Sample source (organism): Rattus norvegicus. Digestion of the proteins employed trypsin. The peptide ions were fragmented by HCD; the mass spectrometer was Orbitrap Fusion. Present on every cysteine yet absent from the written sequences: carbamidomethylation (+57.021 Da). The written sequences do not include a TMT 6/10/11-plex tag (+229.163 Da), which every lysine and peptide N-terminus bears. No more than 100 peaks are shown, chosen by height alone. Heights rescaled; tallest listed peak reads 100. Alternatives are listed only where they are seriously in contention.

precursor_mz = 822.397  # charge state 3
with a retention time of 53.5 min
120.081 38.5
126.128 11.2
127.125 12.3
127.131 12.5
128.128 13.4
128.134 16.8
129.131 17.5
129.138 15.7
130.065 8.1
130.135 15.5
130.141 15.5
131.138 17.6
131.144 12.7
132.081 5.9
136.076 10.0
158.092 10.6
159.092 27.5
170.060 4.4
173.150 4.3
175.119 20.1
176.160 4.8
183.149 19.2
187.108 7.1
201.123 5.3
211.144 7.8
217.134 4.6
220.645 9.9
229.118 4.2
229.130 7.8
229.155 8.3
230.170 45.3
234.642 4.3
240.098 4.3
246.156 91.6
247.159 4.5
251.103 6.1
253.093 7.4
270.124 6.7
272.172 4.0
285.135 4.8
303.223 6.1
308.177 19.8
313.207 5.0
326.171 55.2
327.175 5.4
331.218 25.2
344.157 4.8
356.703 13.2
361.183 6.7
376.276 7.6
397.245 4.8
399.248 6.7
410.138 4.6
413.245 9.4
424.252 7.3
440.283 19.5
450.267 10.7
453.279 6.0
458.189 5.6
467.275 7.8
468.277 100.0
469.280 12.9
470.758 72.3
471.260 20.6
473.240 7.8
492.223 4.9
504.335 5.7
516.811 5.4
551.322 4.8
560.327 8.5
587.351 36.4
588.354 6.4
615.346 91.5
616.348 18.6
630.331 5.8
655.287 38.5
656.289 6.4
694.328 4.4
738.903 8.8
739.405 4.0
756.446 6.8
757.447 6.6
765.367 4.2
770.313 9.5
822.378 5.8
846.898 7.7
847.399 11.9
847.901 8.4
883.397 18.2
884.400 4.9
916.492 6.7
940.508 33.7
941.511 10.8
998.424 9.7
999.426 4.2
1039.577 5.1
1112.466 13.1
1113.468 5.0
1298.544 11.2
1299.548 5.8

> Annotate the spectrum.
m/z 120.08: imm(F)
m/z 126.13: reporter
m/z 127.13: reporter
m/z 127.13: reporter
m/z 128.13: reporter
m/z 128.13: reporter
m/z 129.13: reporter
m/z 129.14: reporter
m/z 130.14: reporter
m/z 130.14: reporter
m/z 131.14: reporter
m/z 131.14: reporter
m/z 136.08: imm(Y)
m/z 158.09: y1-17
m/z 159.09: imm(W)
m/z 175.12: y1
m/z 183.15: int PL-28
m/z 201.12: int LD-28
m/z 211.14: int PL
m/z 229.12: int LD
m/z 229.13: y2-17
m/z 230.17: intact tag
m/z 234.64: b2(2+)
m/z 246.16: y2
m/z 247.16: y2 13C
m/z 285.14: int HF
m/z 303.22: a1
m/z 308.18: b3(2+)
m/z 326.17: int PLD
m/z 327.18: int PLD 13C
m/z 331.22: b1
m/z 344.16: y3-17
m/z 356.70: b4(2+)
m/z 361.18: y3
m/z 410.14: int DYM
m/z 413.25: b5(2+)
m/z 440.28: a2
m/z 450.27: b2-18
m/z 458.19: int NDLD
m/z 468.28: b2
m/z 469.28: b2 13C
m/z 470.76: b6(2+)
m/z 471.26: b6(2+) 13C
m/z 473.24: int FPLD
m/z 492.22: y4
m/z 587.35: a3
m/z 588.35: a3 13C
m/z 615.35: b3
m/z 616.35: b3 13C
m/z 655.29: y5
m/z 656.29: y5 13C
m/z 770.31: y6
m/z 883.40: y7
m/z 884.40: y7 13C
m/z 940.51: b6
m/z 941.51: b6 13C
m/z 998.42: y8
m/z 999.43: y8 13C
m/z 1039.58: b7
m/z 1112.47: y9
m/z 1113.47: y9 13C
m/z 1298.54: y10
m/z 1299.55: y10 13C

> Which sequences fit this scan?
THFPLDVQWNDLDYMDAR, high

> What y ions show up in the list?
y1, y2, y3, y4, y5, y6, y7, y8, y9 and y10.

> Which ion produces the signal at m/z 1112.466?
The ion observed at m/z 1112.466 is y9. It represents the last 9 residues (NDLDYMDAR), charge 1+.

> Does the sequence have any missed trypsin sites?
It has none.

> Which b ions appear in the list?
b1, b2, b3, b4, b5, b6 and b7.